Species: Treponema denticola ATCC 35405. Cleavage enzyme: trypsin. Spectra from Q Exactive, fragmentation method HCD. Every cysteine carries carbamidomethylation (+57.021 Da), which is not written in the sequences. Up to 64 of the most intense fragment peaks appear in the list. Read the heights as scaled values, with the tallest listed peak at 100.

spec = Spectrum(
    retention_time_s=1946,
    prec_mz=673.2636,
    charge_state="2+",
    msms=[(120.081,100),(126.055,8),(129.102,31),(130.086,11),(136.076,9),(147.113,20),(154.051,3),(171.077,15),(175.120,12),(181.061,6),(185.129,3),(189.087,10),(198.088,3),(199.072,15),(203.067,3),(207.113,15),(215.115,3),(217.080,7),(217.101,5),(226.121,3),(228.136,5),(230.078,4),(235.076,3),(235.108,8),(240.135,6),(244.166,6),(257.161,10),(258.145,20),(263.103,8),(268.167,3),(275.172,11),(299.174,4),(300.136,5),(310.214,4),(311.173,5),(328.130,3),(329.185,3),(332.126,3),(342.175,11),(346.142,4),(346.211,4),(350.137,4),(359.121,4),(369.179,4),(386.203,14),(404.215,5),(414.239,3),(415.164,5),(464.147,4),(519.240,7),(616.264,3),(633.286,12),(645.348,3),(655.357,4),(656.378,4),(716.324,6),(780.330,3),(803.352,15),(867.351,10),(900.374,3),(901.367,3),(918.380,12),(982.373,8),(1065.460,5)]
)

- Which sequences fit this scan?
  - ESFDSM(+15.99)NDEQK, 99%

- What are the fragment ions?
  120.081: imm. F; 129.102: y1-H2O; 147.113: y1; 258.145: y2-NH3; 199.072: b2-H2O; 803.352: y7-CH4SO; 207.113: internal-SF-CO; 386.203: y3-H2O; 633.286: y5; 918.380: y8-CH4SO; 130.086: y1-NH3; 275.172: y2; 189.087: a2; 867.351: y7; 257.161: y2-H2O; 263.103: internal-FD; 235.108: internal-SF; 982.373: y8; 217.080: b2; 519.240: y4; 716.324: y6-CH4SO; 404.215: y3; 350.137: internal-SFD; 230.078: internal-ND; 346.142: b3-H2O; 464.147: internal-DSM(+15.99)N; 359.121: internal-NDE; 780.330: y6; 203.067: internal-DS; 332.126: internal-SFD-H2O; 616.264: y5-NH3; 235.076: internal-SM(+15.99)

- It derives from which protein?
  Modulator of DNA gyrase family protein (TDE_1309, Q73N47), residues 127 to 137.

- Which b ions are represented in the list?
  b2.

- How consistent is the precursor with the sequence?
  The expected m/z is 673.2643, making the error -1.0 ppm.